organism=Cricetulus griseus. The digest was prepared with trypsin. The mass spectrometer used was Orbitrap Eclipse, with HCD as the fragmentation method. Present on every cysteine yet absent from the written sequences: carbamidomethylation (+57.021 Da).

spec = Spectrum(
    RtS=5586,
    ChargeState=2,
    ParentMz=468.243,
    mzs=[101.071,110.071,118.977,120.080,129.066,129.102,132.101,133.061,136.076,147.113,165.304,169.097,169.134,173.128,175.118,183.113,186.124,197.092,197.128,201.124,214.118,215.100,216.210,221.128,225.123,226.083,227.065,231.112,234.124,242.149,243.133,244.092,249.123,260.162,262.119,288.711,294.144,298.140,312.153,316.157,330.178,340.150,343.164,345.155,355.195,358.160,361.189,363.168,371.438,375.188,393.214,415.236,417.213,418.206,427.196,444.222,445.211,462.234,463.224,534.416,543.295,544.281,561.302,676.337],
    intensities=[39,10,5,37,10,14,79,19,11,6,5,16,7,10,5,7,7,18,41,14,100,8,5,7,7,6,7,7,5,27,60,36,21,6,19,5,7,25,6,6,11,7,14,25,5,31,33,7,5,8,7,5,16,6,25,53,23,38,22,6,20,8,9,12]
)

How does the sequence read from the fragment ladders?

Precursor record: m/z 468.243 | charge 2+ | neutral mass 934.471 Da.

Reading the y ions from the C-terminus, with water plus a proton (19.018) as the start:
y1 132.101: +113.083 = L/I
y2 260.162: +128.061 = Q
y3 375.188: +115.026 = D
Step from the final y ion to the whole peptide (MH+): 560.29 = a gap that this step does not resolve

b series | from N-terminus | start H+ (1.007):
b2 214.118: +213.111 = a gap that could be G + R, or N + V
b3 361.189: +147.071 = F
b4 462.234: +101.045 = T
b5 561.302: +99.068 = V
b6 676.337: +115.035 = D
What is left from the last b ion to MH+ less water: 241.13 = a gap that could be L/I + Q

Partial sequence: <gap 213.111>FTVDQL. Each L may be isoleucine.

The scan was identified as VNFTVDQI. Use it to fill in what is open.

Gap 213.111 -> VN (213.111)
Total: 934.476 Da calculated, 934.471 Da from the precursor.

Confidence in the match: 99%
What each peak is: [(101.07, "immonium Q"), (120.08, "immonium F"), (132.10, "y_1+"), (173.13, "int(TV-CO)"), (183.11, "int(TV-H2O)"), (186.12, "a_2+"), (197.09, "b_2-NH3+"), (201.12, "int(TV)"), (214.12, "b_2+"), (221.13, "int(FT-CO)"), (231.11, "int(FT-H2O)"), (234.12, "int(NF-CO)"), (242.15, "y_2-H2O+"), (243.13, "y_2-NH3+"), (244.09, "int(DQ)"), (249.12, "int(FT)"), (260.16, "y_2+"), (262.12, "int(NF)"), (343.16, "int(VDQ)"), (345.16, "int(NFT-H2O)"), (358.16, "y_3-NH3+"), (361.19, "b_3+"), (363.17, "int(NFT)"), (375.19, "y_3+"), (444.22, "b_4-H2O+"), (445.21, "b_4-NH3+"), (462.23, "b_4+"), (543.30, "b_5-H2O+"), (544.28, "b_5-NH3+"), (561.30, "b_5+"), (676.34, "b_6+")]